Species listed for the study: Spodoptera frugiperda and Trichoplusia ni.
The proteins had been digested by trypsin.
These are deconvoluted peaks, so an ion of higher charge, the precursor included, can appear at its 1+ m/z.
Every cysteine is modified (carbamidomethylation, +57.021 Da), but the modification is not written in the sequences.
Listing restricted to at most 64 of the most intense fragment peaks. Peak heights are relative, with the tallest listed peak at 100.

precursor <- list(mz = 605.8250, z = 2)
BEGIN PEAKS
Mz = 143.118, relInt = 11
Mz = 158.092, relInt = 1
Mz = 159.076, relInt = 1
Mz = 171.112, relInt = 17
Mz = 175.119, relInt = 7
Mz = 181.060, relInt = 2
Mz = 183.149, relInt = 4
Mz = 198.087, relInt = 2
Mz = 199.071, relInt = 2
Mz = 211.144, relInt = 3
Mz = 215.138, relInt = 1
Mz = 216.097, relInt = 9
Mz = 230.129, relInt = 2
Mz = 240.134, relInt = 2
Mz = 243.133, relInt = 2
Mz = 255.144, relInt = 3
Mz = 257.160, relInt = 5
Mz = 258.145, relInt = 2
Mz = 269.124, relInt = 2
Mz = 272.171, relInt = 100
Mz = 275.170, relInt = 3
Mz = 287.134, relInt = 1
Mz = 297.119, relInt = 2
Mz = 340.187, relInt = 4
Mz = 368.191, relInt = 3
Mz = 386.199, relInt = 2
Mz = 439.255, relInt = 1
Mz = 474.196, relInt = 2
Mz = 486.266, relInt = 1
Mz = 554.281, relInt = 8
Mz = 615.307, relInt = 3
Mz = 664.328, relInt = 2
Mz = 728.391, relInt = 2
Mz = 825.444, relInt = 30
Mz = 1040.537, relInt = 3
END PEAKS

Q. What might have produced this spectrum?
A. VASQPIEVDPR
P(correct): 99%

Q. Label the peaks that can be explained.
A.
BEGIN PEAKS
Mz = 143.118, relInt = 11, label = a2
Mz = 158.092, relInt = 1, label = y1-NH3
Mz = 159.076, relInt = 1, label = internal-AS
Mz = 171.112, relInt = 17, label = b2
Mz = 175.119, relInt = 7, label = y1
Mz = 181.060, relInt = 2, label = unassigned
Mz = 183.149, relInt = 4, label = internal-PI-CO
Mz = 198.087, relInt = 2, label = internal-SQ-H2O
Mz = 199.071, relInt = 2, label = unassigned
Mz = 211.144, relInt = 3, label = internal-PI
Mz = 215.138, relInt = 1, label = internal-IE-CO
Mz = 216.097, relInt = 9, label = internal-SQ
Mz = 230.129, relInt = 2, label = unassigned
Mz = 240.134, relInt = 2, label = b3-H2O
Mz = 243.133, relInt = 2, label = internal-IE
Mz = 255.144, relInt = 3, label = y2-NH3
Mz = 257.160, relInt = 5, label = unassigned
Mz = 258.145, relInt = 2, label = b3
Mz = 269.124, relInt = 2, label = internal-ASQ-H2O
Mz = 272.171, relInt = 100, label = y2
Mz = 275.170, relInt = 3, label = unassigned
Mz = 287.134, relInt = 1, label = internal-ASQ
Mz = 297.119, relInt = 2, label = unassigned
Mz = 340.187, relInt = 4, label = internal-PIE
Mz = 368.191, relInt = 3, label = b4-H2O
Mz = 386.199, relInt = 2, label = b4
Mz = 439.255, relInt = 1, label = internal-PIEV
Mz = 474.196, relInt = 2, label = unassigned
Mz = 486.266, relInt = 1, label = y4
Mz = 554.281, relInt = 8, label = internal-PIEVD
Mz = 615.307, relInt = 3, label = y5
Mz = 664.328, relInt = 2, label = unassigned
Mz = 728.391, relInt = 2, label = y6
Mz = 825.444, relInt = 30, label = y7
Mz = 1040.537, relInt = 3, label = y9
END PEAKS

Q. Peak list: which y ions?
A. y1, y2, y4, y5, y6, y7 and y9.

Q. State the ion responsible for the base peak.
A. The annotation at m/z 272.171 is y2, which stands for the last 2 residues (PR), charge 1+.

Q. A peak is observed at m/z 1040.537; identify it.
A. m/z 1040.537 is due to y9, that is, the last 9 residues (SQPIEVDPR), charge 1+.